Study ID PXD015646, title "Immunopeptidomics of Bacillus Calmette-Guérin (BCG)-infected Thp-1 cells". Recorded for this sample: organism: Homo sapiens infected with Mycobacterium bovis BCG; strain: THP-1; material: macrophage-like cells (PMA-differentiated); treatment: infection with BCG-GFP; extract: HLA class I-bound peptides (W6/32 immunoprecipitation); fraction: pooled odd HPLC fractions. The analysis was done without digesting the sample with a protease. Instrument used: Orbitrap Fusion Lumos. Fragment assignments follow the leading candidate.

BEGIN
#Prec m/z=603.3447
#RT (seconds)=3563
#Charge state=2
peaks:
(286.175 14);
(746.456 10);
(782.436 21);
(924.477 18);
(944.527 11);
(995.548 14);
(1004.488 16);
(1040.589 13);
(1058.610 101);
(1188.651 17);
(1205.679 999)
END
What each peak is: 1040.589 (b8+), 944.527 (y7-NH3+), 782.436 (b6-NH3+), 1205.679 (parent+)
Putative peptide: LMRIERLQF - 0.60